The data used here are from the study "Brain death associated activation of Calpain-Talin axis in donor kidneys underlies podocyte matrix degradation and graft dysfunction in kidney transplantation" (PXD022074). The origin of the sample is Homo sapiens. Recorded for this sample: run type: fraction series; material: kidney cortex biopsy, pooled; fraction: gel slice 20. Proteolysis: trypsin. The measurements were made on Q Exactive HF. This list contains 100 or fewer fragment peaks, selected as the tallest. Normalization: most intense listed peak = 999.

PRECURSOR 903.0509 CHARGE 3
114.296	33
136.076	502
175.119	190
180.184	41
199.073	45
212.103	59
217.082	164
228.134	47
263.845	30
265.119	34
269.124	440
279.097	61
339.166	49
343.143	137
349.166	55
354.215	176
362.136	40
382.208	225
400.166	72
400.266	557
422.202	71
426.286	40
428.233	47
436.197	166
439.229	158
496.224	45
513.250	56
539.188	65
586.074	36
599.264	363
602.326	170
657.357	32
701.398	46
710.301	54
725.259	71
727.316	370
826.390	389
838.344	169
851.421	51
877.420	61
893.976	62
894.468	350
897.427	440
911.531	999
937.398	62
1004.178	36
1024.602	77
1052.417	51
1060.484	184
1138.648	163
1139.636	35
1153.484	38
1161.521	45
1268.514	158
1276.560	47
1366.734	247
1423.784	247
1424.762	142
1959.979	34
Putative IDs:
1. GNDDHWIVDTDYDTYAVQYSC(+71.04)R 0.90
Mods: propionamide on C21; Molecular formula: C117H163N31O42S; Monoisotopic mass: 2706.1293 Da; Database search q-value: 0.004; Protein: Retinol-binding protein 4 (RBP4, P02753); Observed mass: 2706.131 Da
Assignments: {"imm(Y)": 136.08, "y1": 175.12, "y2": 349.17, "y3": 436.20, "b5": 539.19, "y4": 599.26, "y5-NH3": 710.30, "b6": 725.26, "y5": 727.32, "y6": 826.39, "b7": 838.34, "y7": 897.43, "b8": 937.40, "y8": 1060.48, "b10": 1153.48, "y9": 1161.52, "b11": 1268.51, "y10": 1276.56}